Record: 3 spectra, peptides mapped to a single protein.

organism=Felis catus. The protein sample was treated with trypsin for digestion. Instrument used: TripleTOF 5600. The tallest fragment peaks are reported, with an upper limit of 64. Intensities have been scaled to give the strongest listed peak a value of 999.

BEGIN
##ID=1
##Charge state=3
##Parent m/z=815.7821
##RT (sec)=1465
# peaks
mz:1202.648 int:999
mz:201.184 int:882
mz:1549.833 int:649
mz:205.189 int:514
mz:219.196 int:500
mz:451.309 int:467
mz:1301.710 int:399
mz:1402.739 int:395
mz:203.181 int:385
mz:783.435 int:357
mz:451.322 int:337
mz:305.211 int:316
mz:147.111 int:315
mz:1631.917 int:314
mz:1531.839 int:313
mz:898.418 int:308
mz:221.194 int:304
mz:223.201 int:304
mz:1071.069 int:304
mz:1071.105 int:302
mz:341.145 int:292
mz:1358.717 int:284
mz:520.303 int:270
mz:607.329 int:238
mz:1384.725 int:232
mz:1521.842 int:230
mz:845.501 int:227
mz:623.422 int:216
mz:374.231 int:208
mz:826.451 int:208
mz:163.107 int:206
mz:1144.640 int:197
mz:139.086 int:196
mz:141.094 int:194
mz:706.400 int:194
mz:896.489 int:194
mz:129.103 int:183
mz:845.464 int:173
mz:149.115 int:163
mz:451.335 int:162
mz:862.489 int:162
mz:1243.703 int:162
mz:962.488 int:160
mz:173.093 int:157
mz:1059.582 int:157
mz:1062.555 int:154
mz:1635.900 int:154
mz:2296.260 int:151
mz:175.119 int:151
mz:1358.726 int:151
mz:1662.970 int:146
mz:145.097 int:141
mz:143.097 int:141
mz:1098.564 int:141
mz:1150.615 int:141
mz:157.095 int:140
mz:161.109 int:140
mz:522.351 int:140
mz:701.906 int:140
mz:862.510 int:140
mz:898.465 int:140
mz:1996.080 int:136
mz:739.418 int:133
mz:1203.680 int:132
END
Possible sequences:
- [+304.2054]-SQSVRPGADVTFIC[+57.0215]TAK[+304.2054] - 0.99
Fragment matches: [(1202.648, "b9"), (1549.833, "b12"), (1301.710, "b10"), (1402.739, "b11"), (783.435, "y4"), (451.322, "y1"), (305.211, "intact tag"), (1531.839, "b12-H2O"), (341.145, "PGAD internal"), (520.303, "b2"), (607.329, "b3"), (1384.725, "b11-H2O"), (1144.640, "y7"), (706.400, "b4"), (845.464, "b5-NH3"), (1243.703, "y8"), (962.488, "b15 2+"), (1358.726, "y9"), (522.351, "y2"), (862.510, "b5")]

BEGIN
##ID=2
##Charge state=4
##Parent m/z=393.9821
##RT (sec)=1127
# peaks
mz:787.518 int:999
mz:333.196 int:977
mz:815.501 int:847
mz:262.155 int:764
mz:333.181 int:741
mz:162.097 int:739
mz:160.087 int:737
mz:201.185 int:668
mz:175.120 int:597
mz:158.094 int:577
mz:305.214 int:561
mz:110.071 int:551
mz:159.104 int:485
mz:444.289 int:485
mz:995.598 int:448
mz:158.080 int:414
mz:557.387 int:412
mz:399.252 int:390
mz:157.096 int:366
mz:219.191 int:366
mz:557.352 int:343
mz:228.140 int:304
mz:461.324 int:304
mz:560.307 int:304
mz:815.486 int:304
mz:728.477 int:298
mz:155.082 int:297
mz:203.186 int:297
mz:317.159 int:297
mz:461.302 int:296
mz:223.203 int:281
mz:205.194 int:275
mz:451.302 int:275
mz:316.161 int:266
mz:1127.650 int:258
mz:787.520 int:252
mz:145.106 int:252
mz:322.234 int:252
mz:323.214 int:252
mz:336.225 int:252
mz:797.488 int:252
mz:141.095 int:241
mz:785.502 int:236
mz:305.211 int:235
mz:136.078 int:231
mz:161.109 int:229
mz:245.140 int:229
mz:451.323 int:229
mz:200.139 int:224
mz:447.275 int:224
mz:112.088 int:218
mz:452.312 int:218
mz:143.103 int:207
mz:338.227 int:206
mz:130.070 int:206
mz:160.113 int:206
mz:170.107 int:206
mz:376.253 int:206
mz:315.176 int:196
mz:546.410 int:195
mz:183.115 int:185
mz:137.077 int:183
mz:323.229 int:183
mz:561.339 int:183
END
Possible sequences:
- [+304.2054]-RIPGSPTNLASR - 0.99
Fragment matches: [(815.501, "b5"), (262.155, "y2"), (175.120, "y1"), (158.094, "y1-NH3"), (305.214, "intact tag"), (995.598, "b7-H2O"), (399.252, "b5-H2O 2+"), (560.307, "y5"), (728.477, "b4"), (316.161, "y3-NH3"), (1127.650, "b8"), (336.225, "b3 2+"), (797.488, "b5-H2O"), (112.088, "imm(R-NH3)"), (315.176, "y3-H2O"), (546.410, "a2")]

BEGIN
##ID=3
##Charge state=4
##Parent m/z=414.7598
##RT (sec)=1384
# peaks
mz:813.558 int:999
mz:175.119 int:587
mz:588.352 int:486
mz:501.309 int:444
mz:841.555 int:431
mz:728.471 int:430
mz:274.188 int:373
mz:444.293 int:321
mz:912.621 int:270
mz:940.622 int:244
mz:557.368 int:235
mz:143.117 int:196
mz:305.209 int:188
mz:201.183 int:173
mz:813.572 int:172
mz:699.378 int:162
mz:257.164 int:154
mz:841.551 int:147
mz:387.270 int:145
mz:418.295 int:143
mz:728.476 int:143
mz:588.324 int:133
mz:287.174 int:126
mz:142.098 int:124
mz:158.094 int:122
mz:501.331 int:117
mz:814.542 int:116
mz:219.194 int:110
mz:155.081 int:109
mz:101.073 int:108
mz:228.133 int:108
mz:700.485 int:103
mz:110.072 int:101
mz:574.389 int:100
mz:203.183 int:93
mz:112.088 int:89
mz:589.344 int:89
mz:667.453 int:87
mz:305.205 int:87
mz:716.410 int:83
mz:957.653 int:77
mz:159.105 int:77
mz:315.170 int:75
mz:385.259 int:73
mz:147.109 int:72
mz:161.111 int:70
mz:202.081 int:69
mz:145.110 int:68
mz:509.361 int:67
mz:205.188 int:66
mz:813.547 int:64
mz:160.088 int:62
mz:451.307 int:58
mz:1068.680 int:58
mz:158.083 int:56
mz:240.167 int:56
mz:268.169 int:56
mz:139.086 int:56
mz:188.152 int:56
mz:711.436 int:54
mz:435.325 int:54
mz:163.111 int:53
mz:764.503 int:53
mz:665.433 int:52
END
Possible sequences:
- [+304.2054]-LRPGIVQSGGIVR - 0.99
Fragment matches: [(813.558, "a5"), (175.119, "y1"), (588.352, "y6"), (501.309, "y5"), (841.555, "b5"), (728.471, "b4"), (274.188, "y2"), (444.293, "y4"), (940.622, "b6"), (557.368, "b2-NH3"), (699.378, "y7-NH3"), (257.164, "y2-NH3"), (387.270, "y3"), (418.295, "b1"), (158.094, "y1-NH3"), (155.081, "PG internal"), (228.133, "VQ internal"), (112.088, "imm(R-NH3)"), (716.410, "y7"), (202.081, "SGG internal"), (1068.680, "b7"), (711.436, "b4-NH3")]

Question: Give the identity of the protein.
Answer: Heparan sulfate proteoglycan 2 (HSPG2, A0ABI8AJX6).